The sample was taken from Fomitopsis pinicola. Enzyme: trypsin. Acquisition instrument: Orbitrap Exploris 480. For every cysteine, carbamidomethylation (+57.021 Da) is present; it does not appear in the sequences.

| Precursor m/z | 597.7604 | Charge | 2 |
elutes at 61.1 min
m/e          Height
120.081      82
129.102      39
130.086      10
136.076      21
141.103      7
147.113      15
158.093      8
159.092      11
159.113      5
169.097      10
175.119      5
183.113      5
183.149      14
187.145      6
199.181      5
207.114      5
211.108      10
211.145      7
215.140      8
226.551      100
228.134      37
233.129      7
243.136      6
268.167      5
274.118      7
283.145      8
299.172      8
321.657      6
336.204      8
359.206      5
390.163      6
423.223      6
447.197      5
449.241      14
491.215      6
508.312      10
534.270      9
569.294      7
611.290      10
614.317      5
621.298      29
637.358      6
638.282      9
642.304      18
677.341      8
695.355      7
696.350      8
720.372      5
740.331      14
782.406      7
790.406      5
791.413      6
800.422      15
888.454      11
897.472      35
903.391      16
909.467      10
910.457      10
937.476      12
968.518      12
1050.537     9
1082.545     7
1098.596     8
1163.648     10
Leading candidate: GSFYEGMFEK 99%
Chemical formula: C55H75N11O17S; Precursor mass error: -0.1 ppm; Intensity explained: 27%; Precursor neutral mass: 1193.506 Da; Residues whose order the peaks leave open: G1-F3, G6-M7, F8-E9
Peaks accounted for: 120.081: immonium F | 129.102: y1-H2O | 130.086: y1-NH3 | 136.076: immonium Y | 147.113: y1 | 274.118: b3-H2O | 423.223: y3 | 611.290: y5 | 740.331: y6 | 903.391: y7
Further peaks fit a co-eluting peptide: INAPYETFIK (2+), giving 228.134: b2 | 299.172: b3 | 508.312: y4 | 637.358: y5 | 800.422: y6 | 897.472: y7